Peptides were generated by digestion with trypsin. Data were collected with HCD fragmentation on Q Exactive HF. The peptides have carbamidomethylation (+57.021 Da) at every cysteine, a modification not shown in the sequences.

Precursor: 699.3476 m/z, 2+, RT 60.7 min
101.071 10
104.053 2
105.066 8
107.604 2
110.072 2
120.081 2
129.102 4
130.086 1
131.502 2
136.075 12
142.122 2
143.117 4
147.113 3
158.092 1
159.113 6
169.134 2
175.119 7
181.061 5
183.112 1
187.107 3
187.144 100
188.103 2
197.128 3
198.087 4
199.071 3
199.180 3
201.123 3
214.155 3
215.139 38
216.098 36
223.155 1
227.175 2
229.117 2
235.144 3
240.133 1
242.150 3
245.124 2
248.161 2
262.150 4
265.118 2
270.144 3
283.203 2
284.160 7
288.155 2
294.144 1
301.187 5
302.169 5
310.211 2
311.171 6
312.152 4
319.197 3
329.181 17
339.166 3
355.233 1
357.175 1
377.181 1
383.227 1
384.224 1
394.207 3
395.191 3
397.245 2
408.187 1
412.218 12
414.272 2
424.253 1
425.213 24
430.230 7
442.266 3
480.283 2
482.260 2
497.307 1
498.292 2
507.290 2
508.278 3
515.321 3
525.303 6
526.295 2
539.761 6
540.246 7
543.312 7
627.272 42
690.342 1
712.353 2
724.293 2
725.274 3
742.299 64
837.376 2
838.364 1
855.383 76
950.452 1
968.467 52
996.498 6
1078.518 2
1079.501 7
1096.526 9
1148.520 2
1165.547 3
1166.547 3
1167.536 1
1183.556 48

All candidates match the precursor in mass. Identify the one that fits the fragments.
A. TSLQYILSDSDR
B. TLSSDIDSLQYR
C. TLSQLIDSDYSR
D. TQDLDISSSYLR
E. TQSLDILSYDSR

C, sequence TLSQLIDSDYSR.

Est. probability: 0.99
Fragment matches: 101.071 imm(Q); 136.075 imm(Y); 158.092 y1-NH3; 175.119 y1; 183.112 internal LS-H2O; 187.144 a2; 188.103 internal SQ-CO; 197.128 b2-H2O; 198.087 internal SQ-H2O; 199.180 internal LI-CO; 201.123 internal LS; 214.155 internal QL-CO; 215.139 b2; 216.098 internal SQ; 227.175 internal LI; 229.117 internal ID; 242.150 internal QL; 245.124 y2-NH3; 262.150 y2; 284.160 b3-H2O; 302.169 b3; 311.171 internal LSQ-H2O; 329.181 internal LSQ; 355.233 internal QLI; 408.187 y3-NH3; 412.218 b4-H2O; 425.213 y3; 430.230 b4; 442.266 internal LSQL; 515.321 a5; 525.303 b5-H2O; 539.761 y9-H2O++; 540.246 y4; 543.312 b5; 627.272 y5; 690.342 precursor-H2O++; 724.293 y6-H2O; 725.274 y6-NH3; 742.299 y6; 837.376 y7-H2O; 855.383 y7; 950.452 y8-H2O; 968.467 y8; 1078.518 y9-H2O; 1079.501 y9-NH3; 1096.526 y9; 1165.547 y10-H2O; 1166.547 y10-H2O isotope; 1183.556 y10
Probable second peptide in the scan: SVTIGNLTEAYTK (2+, m/z 698.87): 147.113 y1; 187.107 b2; 248.161 y2; 288.155 b3; 482.260 y4; 712.353 y6; 996.498 y9